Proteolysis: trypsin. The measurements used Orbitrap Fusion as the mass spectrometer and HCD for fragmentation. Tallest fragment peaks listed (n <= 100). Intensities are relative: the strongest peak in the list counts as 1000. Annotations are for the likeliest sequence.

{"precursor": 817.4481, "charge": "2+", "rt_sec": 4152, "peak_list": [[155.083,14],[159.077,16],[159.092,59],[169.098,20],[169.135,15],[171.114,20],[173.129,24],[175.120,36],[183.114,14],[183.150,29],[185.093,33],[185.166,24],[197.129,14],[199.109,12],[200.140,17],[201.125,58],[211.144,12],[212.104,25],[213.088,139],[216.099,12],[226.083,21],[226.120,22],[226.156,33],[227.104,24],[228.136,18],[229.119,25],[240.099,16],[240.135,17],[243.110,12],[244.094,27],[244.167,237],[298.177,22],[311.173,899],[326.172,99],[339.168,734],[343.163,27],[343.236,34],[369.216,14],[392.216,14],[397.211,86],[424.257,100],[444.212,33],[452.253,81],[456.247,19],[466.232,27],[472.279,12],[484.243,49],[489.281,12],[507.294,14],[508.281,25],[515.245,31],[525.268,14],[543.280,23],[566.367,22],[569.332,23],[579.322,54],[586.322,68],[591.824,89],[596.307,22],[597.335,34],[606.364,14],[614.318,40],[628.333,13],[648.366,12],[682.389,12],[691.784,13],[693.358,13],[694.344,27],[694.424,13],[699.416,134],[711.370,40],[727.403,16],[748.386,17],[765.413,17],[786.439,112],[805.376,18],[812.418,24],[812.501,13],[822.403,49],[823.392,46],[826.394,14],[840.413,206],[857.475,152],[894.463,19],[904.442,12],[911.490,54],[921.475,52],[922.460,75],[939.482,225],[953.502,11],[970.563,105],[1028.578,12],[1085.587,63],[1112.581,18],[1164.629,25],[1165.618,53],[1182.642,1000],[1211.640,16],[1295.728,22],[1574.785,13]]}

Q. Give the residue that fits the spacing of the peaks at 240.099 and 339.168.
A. A residue mass of 99.068, that of valine (V), matches the observed gap of 99.069.

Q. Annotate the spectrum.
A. 159.077 = int. AS; 169.135 = int. VP-28; 171.114 = int. AV; 173.129 = int. SL-28; 183.114 = int. SL-18; 183.150 = int. IP-28; 185.093 = int. PD-28; 197.129 = int. VP; 200.140 = int. LN-28; 201.125 = int. SL; 211.144 = int. IP; 212.104 = a3; 213.088 = int. PD; 216.099 = int. NE-28; 226.083 = int. NE-18; 226.156 = y2-18; 228.136 = int. LN; 229.119 = int. DI; 240.099 = b3; 244.094 = int. NE; 244.167 = y2; 311.173 = a4; 326.172 = int. IPD; 339.168 = b4; 343.163 = int. NEV; 343.236 = y3; 397.211 = int. PDIA; 424.257 = a5; 444.212 = int. SLNE; 452.253 = b5; 456.247 = int. LNEV; 472.279 = y4; 484.243 = int. PDIAS; 586.322 = y5; 591.824 = y11(2+); 648.366 = y12(2+); 786.439 = y7; 857.475 = y8; 970.563 = y9; 1085.587 = y10; 1164.629 = y11-18; 1165.618 = y11-17; 1182.642 = y11; 1295.728 = y12

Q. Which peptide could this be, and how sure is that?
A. [Gln->pyro-Glu]-QGAVIPDIASLNEVPK (near certain, 99%)

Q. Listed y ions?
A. y2, y3, y4, y5, y7, y8, y9, y10, y11 and y12.

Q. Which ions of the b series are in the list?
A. b3, b4 and b5.

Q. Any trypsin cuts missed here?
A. None present.